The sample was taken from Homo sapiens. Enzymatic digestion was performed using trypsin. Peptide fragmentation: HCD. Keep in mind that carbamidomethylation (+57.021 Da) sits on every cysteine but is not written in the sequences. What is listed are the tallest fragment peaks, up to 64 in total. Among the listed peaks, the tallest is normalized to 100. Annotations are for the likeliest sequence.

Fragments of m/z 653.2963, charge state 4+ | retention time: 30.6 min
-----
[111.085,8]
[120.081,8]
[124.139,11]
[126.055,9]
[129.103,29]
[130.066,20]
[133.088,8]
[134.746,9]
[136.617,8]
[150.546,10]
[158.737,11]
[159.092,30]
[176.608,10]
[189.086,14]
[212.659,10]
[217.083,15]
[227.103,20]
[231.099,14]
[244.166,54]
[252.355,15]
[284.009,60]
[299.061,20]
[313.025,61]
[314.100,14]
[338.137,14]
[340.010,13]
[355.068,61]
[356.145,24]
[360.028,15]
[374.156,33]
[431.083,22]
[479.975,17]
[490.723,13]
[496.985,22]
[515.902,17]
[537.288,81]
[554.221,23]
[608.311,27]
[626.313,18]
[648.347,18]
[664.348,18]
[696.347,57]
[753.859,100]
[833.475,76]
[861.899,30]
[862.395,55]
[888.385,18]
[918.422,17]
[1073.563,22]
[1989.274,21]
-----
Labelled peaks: {"y1-H2O": 129.103, "W immonium": 159.092, "y2": 244.166, "y10++": 537.288, "y5": 648.347, "y14-CH4SO++": 664.348, "y14++": 696.347, "y15++": 753.859, "y17++": 861.899, "y17++ isotope": 862.395, "b7": 888.385, "y10": 1073.563}
Interpretation: SKNDQWESEDSGSSPAGSLKM[+15.9949]EPK
How sure: 90%
Other candidates: none found
Elemental formula: C107H168N30O44S
Calculated monoisotopic mass: 2609.1551 Da
Precursor mass error: +0.4 ppm
Backbone bonds with an ion: 6 of 23
Residues whose order the peaks leave open: S1-E7, S8-E9, S11-S14, P15-L19, K20-E22, P23-K24